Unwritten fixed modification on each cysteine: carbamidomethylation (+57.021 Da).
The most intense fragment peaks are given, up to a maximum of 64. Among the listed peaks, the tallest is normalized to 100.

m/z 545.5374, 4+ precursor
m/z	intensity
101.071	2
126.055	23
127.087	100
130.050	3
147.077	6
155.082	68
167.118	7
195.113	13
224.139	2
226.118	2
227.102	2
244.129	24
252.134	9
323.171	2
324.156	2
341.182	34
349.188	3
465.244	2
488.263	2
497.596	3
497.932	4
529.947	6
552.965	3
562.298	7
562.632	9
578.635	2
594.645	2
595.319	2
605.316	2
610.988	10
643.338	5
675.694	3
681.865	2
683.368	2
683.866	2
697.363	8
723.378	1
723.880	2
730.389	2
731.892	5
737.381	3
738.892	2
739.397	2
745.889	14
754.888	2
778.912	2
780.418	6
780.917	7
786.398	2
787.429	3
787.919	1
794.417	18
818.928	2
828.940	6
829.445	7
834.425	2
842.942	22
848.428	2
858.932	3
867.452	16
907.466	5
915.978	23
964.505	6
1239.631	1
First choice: GPPPPPQGGRPHRPPQGQPPQ
Confidence: firm, 99%
Molecular formula: C96H147N33O26; Monoisotopic mass: 2178.1195 Da; Explained intensity: 65%
Annotation:
101.071 imm(Q)
127.087 a2
130.050 y1-NH3
147.077 y1
155.082 b2
167.118 internal PP-CO
195.113 internal PP
224.139 a3
226.118 y2-H2O
227.102 y2-NH3
244.129 y2
252.134 b3
323.171 y3-H2O
324.156 y3-NH3
341.182 y3
349.188 b4
578.635 y16 3+
610.988 y17 3+
643.338 y18 3+
675.694 y19 3+
818.928 y15 2+
848.428 y8
858.932 y16-NH3 2+
867.452 y16 2+
907.466 y17-NH3 2+
915.978 y17 2+
964.505 y18 2+

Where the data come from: Sample organism: Homo sapiens. Recorded for this sample: run type: fraction series; material: post-mortem brain tissue; clinical group: dementia; fraction: ERLIC fraction 01. Fragmentation: HCD.